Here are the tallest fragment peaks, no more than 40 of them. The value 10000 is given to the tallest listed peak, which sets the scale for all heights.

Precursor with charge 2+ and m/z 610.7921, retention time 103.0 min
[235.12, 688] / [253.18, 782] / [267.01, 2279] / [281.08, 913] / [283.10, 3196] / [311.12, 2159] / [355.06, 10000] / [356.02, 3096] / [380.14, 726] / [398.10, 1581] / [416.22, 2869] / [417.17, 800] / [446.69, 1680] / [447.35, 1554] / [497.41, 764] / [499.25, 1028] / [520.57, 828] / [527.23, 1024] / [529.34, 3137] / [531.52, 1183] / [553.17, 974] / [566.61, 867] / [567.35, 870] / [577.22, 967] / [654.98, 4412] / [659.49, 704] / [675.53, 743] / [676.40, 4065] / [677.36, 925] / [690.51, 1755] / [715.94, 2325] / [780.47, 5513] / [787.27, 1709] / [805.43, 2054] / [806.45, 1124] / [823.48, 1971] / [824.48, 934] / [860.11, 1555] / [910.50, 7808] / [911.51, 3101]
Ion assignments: 253.18 is y2 +PH | 416.22 is y3 +Y | 529.34 is y4 +I | 676.40 is y5 +F | 823.48 is y6 +F | 910.50 is y7 +S | 311.12 is b2 +YF | 805.43 is b6 | 235.12 is y2-H2O | 380.14 is b3-H2O | 527.23 is b4-H2O | 283.10 is a2 | 417.17 is y3 13C | 677.36 is y5 13C | 806.45 is b6 13C | 824.48 is y6 13C | 911.51 is y7 13C
Candidates, best first:
* YFSFFIYPH (prob. 99%)
Mods: none
Calculated monoisotopic mass: 1219.5702 Da
Mass error: -0.5 ppm
Intensity explained: 44%
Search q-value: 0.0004
Protein match: Cof-type HAD-IIB family hydrolase (mhp483, Q600H2)
Protein positions: 121-129
Species: Mesomycoplasma hyopneumoniae
Specificity: one end was not made by the enzyme

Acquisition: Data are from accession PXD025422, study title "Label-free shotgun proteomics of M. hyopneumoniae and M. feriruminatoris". The study's record names Mesomycoplasma hyopneumoniae 232 and Mycoplasma feriruminatoris. Sample details: strain: 232; material: cells; medium: Hayflick medium without glucose with 0.5% sodium pyruvate; time: 48 h growth. The sample was digested using trypsin. MS2 spectra: CID, acquired on LTQ Orbitrap Velos. Fragment masses are of low resolution, good to about 0.5 m/z.